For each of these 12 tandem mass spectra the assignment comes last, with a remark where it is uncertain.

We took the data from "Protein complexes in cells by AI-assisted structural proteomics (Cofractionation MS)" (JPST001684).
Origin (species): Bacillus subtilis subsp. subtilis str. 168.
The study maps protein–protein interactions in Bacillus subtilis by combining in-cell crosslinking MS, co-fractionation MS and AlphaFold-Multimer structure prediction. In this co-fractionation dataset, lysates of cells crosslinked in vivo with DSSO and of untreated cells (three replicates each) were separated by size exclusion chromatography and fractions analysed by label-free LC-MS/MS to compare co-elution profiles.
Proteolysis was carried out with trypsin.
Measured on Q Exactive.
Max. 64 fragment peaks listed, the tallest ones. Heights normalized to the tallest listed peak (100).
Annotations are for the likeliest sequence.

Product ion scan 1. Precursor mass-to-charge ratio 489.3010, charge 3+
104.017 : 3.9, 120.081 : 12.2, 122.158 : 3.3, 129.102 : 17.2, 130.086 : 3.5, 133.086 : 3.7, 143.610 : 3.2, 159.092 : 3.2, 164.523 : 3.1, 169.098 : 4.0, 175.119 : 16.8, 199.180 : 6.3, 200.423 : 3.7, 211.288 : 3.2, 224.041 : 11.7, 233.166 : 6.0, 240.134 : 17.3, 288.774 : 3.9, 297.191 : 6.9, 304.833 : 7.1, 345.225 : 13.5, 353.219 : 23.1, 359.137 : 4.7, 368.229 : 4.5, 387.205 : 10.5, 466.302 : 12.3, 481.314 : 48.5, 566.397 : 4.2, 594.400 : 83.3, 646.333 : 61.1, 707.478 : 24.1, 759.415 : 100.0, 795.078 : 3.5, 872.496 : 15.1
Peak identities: 175.119 -> y1; 345.225 -> y3; 646.333 -> y6; 759.415 -> y7; 872.496 -> y8; 297.191 -> b3; 368.229 -> b4; 481.314 -> b5; 594.400 -> b6; 707.478 -> b7; 169.098 -> PA internal; 240.134 -> PAA internal; 353.219 -> PAAL internal; 359.137 -> D(-18.01)GFG internal; 466.302 -> PAALI internal; 120.081 -> imm(F)
Potential peptides:
- KPAALIILD(-18.01)GFGLR (prob. 85%)
Share of listed intensity explained: 82% | Cleavages seen: 8 of 13 | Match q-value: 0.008 | Protein: 2,3-bisphosphoglycerate-independent phosphoglycerate mutase (gpmI, P39773)

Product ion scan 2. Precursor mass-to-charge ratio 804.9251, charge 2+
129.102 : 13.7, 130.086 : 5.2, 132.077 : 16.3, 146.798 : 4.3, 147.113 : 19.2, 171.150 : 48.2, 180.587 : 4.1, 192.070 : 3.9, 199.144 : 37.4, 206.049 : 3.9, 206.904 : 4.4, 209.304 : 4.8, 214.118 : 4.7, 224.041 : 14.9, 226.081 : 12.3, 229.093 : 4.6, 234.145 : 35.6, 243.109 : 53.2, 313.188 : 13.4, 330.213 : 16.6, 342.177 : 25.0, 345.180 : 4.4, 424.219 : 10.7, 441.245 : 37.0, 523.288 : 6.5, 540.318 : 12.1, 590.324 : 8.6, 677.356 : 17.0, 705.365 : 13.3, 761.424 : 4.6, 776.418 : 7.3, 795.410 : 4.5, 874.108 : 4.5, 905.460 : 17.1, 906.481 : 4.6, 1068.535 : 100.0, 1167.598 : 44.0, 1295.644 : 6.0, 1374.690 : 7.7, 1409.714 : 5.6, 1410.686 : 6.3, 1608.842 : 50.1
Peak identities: 147.113 -> y1; 234.145 -> y2; 590.324 -> y5; 677.356 -> y6; 776.418 -> y7; 905.460 -> y8; 1068.535 -> y9; 1167.598 -> y10; 1295.644 -> y11; 1409.714 -> y12; 705.365 -> y12^2; 199.144 -> b2; 313.188 -> b3; 441.245 -> b4; 540.318 -> b5; 1374.690 -> b12; 129.102 -> y1-H2O; 130.086 -> y1-NH3; 345.180 -> y3-H2O; 424.219 -> b4-NH3; 523.288 -> b5-NH3; 171.150 -> a2; 795.410 -> prec-H2O^2; 214.118 -> VN internal; 243.109 -> NQ internal; 342.177 -> VNQ internal
Potential peptides:
- VVNQVYEVSRAESK isolated at M+1 (prob. 99%)
Share of listed intensity explained: 78% | Cleavages seen: 10 of 13 | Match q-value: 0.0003 | Protein: Putative ATP-binding protein YdiF (ydiF, O05519)

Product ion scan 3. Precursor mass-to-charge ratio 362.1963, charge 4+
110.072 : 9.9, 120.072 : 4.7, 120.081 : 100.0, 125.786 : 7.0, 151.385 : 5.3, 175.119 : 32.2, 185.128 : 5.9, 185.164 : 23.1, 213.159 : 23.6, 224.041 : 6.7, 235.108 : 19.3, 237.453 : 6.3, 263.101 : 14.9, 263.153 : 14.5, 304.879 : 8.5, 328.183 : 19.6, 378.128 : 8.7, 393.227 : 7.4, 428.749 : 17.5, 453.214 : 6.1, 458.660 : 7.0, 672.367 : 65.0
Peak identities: 175.119 -> y1; 263.153 -> y4^2; 672.367 -> y5; 393.227 -> y6^2; 428.749 -> y7^2; 213.159 -> b2; 328.183 -> b3; 185.164 -> a2; 185.128 -> AL internal; 235.108 -> DF-CO internal; 263.101 -> DF internal; 378.128 -> DFD internal; 110.072 -> imm(H); 120.081 -> imm(F)
Potential peptides:
- LVDFDALFGHRR (prob. 99%)
Share of listed intensity explained: 88% | Cleavages seen: 7 of 11 | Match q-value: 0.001 | Protein: Phosphopentomutase (drm, P46353) | Cleavage: one end was not made by the enzyme

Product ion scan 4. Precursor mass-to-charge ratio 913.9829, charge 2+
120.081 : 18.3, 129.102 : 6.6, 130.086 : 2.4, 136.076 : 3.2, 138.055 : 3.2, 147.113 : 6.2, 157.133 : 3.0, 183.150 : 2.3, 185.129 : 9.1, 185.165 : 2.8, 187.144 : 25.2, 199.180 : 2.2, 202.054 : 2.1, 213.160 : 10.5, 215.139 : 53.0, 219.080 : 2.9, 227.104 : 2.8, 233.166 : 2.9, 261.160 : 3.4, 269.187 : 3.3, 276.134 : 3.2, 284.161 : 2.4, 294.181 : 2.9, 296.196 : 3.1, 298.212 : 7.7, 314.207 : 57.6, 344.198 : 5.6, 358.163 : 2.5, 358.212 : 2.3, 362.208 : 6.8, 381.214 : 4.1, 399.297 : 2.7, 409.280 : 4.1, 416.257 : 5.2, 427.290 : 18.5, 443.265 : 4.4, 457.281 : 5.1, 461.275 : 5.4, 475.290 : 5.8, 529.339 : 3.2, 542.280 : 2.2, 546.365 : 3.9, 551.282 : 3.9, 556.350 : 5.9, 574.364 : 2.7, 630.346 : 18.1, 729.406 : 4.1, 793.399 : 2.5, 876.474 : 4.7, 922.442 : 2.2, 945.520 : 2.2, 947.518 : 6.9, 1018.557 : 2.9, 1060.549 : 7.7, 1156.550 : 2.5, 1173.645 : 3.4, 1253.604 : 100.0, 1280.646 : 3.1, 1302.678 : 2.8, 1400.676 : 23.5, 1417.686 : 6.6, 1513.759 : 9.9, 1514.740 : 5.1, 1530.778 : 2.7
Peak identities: 147.113 -> y1; 294.181 -> y2; 551.282 -> y4; 1156.550 -> y9; 1253.604 -> y10; 1400.676 -> y11; 1513.759 -> y12; 215.139 -> b2; 314.207 -> b3; 427.290 -> b4; 574.364 -> b5; 129.102 -> y1-H2O; 130.086 -> y1-NH3; 296.196 -> b3-H2O; 409.280 -> b4-H2O; 556.350 -> b5-H2O; 187.144 -> a2; 399.297 -> a4; 546.365 -> a5; 185.165 -> LV-CO internal; 213.160 -> LV internal; 233.166 -> LF-CO internal; 261.160 -> LF internal; 358.212 -> LFP internal; 457.281 -> VLFP internal; 120.081 -> imm(F)
Potential peptides:
- TLVLFPSFEELNE(+14.02)FK (prob. 85%)
Share of listed intensity explained: 69% | Cleavages seen: 8 of 14 | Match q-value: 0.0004 | Protein: Probable ATP-dependent helicase YpvA (ypvA, P50831)

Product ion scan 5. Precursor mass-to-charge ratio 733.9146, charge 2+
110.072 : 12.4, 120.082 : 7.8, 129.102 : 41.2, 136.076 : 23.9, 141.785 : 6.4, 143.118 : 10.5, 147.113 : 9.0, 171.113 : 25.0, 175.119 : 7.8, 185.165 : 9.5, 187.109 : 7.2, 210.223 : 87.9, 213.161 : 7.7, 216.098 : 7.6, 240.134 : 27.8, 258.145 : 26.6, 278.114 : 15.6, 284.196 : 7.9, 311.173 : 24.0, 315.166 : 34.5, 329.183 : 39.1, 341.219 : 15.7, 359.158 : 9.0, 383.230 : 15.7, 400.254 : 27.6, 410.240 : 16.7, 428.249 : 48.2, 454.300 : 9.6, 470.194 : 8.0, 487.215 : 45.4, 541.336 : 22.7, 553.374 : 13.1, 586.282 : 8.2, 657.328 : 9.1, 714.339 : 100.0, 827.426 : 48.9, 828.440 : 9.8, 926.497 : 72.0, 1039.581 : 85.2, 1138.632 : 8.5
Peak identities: 147.113 -> y1; 359.158 -> y3; 487.215 -> y4; 586.282 -> y5; 657.328 -> y6; 714.339 -> y7; 827.426 -> y8; 926.497 -> y9; 1039.581 -> y10; 171.113 -> b2; 258.145 -> b3; 329.183 -> b4; 428.249 -> b5; 541.336 -> b6; 129.102 -> y1-H2O; 470.194 -> y4-NH3; 240.134 -> b3-H2O; 311.173 -> b4-H2O; 410.240 -> b5-H2O; 143.118 -> a2; 400.254 -> a5; 185.165 -> VI-CO internal; 213.161 -> VI internal; 216.098 -> GSA internal; 284.196 -> AVI internal; 315.166 -> GSAV internal; 341.219 -> VLGA internal
Potential peptides:
- LGSAVIVLGAVQN(-17.03)DK (prob. 65%)
- LGSAVIVLGAVQ(-17.03)NDK (prob. 5%)
Same sequence; the site is what is uncertain.

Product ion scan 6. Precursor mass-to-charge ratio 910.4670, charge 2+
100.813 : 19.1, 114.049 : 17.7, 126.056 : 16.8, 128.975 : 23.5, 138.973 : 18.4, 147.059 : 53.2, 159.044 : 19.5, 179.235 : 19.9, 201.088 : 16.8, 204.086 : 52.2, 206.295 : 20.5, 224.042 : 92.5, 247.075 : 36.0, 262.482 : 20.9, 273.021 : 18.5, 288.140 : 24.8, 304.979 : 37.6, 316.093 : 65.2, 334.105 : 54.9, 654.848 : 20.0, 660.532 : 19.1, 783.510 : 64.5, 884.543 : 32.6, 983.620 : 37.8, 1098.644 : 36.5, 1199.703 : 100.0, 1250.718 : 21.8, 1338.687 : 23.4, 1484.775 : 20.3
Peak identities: 783.510 -> y7; 884.543 -> y8; 983.620 -> y9; 1098.644 -> y10; 1199.703 -> y11; 247.075 -> b2; 334.105 -> b3; 316.093 -> b3-H2O
Potential peptides:
- MDSLC[+71.0371]TDVTPAIILSR[+14.0157] (prob. 35%)

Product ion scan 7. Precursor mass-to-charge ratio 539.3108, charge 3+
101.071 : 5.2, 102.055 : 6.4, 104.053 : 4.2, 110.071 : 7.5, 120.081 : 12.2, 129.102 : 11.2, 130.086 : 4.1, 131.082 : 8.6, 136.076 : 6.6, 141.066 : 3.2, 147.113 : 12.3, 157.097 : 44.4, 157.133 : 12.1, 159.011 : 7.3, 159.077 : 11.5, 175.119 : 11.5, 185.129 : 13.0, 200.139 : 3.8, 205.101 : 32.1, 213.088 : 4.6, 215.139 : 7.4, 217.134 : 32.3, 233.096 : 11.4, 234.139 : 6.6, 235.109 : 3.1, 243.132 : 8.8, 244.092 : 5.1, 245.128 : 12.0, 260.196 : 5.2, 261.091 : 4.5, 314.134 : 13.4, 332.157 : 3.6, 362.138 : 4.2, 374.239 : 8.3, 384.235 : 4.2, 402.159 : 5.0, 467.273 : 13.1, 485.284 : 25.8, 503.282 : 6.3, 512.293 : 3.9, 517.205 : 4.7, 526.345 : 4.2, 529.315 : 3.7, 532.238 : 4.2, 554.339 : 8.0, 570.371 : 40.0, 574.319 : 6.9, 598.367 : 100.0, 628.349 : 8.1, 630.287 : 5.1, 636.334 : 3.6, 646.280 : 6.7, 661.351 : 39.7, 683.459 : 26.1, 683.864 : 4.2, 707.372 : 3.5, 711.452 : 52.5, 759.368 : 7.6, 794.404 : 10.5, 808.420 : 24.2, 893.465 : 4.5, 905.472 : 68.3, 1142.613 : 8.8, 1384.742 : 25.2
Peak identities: 147.113 -> y1; 260.196 -> y2; 374.239 -> y3; 503.282 -> y4; 574.319 -> y5; 661.351 -> y6; 808.420 -> y7; 905.472 -> y8; 384.235 -> b3; 485.284 -> b4; 598.367 -> b5; 711.452 -> b6; 129.102 -> y1-H2O; 130.086 -> y1-NH3; 467.273 -> b4-H2O; 234.139 -> b4-H2O^2; 570.371 -> a5; 683.459 -> a6; 131.082 -> SA-CO internal; 141.066 -> SA-H2O internal; 159.077 -> SA internal; 215.139 -> IT internal; 217.134 -> PF-CO internal; 235.109 -> FS internal; 244.092 -> EN internal; 245.128 -> PF internal; 402.159 -> SAEN internal; 532.238 -> PFSAE internal; 646.280 -> PFSAEN internal; 102.055 -> imm(E); 120.081 -> imm(F)
Potential peptides:
- RNITILPFSAENIK (prob. 99%)
Share of listed intensity explained: 65% | Cleavages seen: 11 of 13 | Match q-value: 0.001 | Protein: UDP-N-acetylmuramate--L-alanine ligase (murC, P40778)

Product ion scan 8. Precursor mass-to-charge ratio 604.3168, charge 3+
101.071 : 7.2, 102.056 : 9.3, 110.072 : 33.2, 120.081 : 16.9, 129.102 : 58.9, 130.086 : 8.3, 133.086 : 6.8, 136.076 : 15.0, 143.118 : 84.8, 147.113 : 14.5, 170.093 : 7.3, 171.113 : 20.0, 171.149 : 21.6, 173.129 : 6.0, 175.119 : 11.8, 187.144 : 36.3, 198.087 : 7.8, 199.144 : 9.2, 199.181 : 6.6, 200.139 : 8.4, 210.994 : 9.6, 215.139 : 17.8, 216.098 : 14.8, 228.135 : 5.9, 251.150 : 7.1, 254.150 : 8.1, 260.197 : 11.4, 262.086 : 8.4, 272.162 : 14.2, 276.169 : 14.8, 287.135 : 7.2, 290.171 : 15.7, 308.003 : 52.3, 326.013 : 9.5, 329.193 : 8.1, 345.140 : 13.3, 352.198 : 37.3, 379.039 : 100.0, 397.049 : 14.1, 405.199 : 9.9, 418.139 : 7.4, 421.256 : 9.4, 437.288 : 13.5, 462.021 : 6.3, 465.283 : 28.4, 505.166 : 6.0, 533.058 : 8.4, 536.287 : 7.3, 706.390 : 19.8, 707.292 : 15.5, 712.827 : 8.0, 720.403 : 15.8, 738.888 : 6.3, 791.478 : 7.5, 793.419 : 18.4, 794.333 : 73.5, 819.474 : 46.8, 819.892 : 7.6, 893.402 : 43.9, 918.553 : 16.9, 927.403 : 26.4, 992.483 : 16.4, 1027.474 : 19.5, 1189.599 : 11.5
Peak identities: 147.113 -> y1; 290.171 -> y2; 405.199 -> y3; 794.333 -> y6; 893.402 -> y7; 992.483 -> y8; 215.139 -> b2; 352.198 -> b3; 465.283 -> b4; 720.403 -> b7; 819.474 -> b8; 129.102 -> y1-H2O; 130.086 -> y1-NH3; 272.162 -> y2-H2O; 187.144 -> a2; 437.288 -> a4; 791.478 -> a8; 418.139 -> C[+71.0371]QD internal; 101.071 -> imm(Q); 110.072 -> imm(H)
Potential peptides:
- LTHLPTGVVVSC[+71.0371]QDE[+14.0157]K (prob. 40%)

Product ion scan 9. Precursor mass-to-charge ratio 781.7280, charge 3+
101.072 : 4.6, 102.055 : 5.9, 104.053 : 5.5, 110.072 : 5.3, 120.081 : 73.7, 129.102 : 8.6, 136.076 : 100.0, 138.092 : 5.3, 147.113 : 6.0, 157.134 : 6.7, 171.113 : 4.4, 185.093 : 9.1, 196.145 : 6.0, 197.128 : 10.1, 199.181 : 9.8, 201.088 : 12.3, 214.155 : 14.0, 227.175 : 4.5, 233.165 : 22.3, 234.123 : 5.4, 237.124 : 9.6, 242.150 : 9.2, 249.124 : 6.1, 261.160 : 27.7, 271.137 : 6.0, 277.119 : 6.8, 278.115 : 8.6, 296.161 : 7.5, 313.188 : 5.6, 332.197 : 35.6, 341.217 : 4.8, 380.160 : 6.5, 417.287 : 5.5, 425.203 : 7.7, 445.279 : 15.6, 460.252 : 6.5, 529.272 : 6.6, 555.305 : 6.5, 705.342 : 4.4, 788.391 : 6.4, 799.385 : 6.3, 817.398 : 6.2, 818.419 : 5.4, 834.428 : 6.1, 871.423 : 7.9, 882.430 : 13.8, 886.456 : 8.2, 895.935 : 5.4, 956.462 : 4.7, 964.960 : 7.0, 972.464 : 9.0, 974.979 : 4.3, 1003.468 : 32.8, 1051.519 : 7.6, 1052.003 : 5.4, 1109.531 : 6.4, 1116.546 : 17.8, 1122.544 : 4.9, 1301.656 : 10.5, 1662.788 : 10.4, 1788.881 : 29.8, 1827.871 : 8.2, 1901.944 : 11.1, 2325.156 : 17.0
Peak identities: 529.272 -> y4; 871.423 -> y8; 972.464 -> y9; 1109.531 -> y10; 1788.881 -> y16; 1901.944 -> y17; 1051.519 -> y19^2; 242.150 -> b2; 313.188 -> b3; 555.305 -> b5; 964.960 -> b18^2; 296.161 -> b3-NH3; 425.203 -> b4-NH3; 956.462 -> b18-NH3^2; 101.072 -> a1; 214.155 -> a2; 171.113 -> IG internal; 201.088 -> AE internal; 271.137 -> GVN internal; 460.252 -> VNVF internal; 102.055 -> imm(E); 110.072 -> imm(H); 120.081 -> imm(F); 136.076 -> imm(Y)
Potential peptides:
- QLAEIGVNVFYHTAVGDNPE(+14.02)R (prob. 35%)

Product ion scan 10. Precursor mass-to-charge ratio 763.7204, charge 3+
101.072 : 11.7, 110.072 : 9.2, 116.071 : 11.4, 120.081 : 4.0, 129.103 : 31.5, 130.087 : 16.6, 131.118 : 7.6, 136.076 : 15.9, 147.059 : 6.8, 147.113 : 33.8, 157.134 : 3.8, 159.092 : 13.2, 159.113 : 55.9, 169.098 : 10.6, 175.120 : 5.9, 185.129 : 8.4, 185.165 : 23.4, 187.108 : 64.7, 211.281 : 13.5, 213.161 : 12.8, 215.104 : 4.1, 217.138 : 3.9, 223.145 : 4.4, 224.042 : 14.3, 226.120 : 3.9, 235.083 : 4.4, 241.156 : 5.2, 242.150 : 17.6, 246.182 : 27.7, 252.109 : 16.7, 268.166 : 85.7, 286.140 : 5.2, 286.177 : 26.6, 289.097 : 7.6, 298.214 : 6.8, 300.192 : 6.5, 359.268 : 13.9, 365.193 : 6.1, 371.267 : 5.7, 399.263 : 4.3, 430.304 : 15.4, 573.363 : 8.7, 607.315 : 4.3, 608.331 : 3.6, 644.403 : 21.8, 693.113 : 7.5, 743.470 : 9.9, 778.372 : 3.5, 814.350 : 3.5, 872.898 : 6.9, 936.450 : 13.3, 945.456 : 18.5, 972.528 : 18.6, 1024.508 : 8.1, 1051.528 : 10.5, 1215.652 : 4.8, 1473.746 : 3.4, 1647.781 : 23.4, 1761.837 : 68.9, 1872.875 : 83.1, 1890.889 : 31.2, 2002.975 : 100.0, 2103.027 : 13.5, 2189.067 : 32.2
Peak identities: 147.113 -> y1; 246.182 -> y2; 159.113 -> y3^2; 644.403 -> y6; 1647.781 -> y15; 1761.837 -> y17; 1890.889 -> y18; 2103.027 -> y20; 187.108 -> b2; 286.177 -> b3; 399.263 -> b4; 129.103 -> y1-H2O; 130.087 -> y1-NH3; 300.192 -> y3-NH3; 1872.875 -> y18-H2O; 169.098 -> b2-H2O; 268.166 -> b3-H2O; 371.267 -> a4; 185.165 -> VI-CO internal; 213.161 -> VI internal; 215.104 -> VD internal; 286.140 -> PST internal; 101.072 -> imm(Q)
Potential peptides:
- SVVIEGGQTMNPSTEDIVDAVK (prob. 70%)

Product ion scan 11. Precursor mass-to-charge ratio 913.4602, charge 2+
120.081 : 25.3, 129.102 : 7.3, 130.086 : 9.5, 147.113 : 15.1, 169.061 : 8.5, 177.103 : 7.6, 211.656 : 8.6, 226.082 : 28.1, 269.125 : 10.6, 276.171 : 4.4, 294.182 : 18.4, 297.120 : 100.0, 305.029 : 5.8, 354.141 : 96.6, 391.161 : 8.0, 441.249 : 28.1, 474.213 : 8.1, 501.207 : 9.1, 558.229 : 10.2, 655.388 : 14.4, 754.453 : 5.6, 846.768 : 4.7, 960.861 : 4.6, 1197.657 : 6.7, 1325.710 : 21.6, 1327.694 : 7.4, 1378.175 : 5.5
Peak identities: 147.113 -> y1; 294.182 -> y2; 441.249 -> y3; 655.388 -> y5; 754.453 -> y6; 1197.657 -> y10; 1325.710 -> y12; 169.061 -> b2; 226.082 -> b3; 297.120 -> b4; 354.141 -> b5; 501.207 -> b6; 558.229 -> b7; 129.102 -> y1-H2O; 130.086 -> y1-NH3; 276.171 -> y2-H2O; 269.125 -> a4; 391.161 -> FGAD internal; 120.081 -> imm(F)
Potential peptides:
- AN(-17.03)GAGFGADTNIVTIFFK (prob. 75%)

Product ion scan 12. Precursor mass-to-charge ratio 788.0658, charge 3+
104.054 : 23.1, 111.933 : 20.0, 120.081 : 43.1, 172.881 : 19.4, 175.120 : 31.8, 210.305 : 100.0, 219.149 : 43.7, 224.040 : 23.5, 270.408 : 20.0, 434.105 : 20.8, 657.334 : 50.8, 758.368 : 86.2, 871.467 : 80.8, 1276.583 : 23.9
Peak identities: 175.120 -> y1; 657.334 -> y5; 758.368 -> y6; 871.467 -> y7; 104.054 -> imm(M); 120.081 -> imm(F)
Potential peptides:
- FLEEPN(+0.98)KDTMAVLITEQPQR isolated at M+2 (prob. 50%)
- FLEEPNKDTMAVLITEQPQR isolated at M+3 (prob. 10%)
The extra dalton could be deamidation or an isotope peak.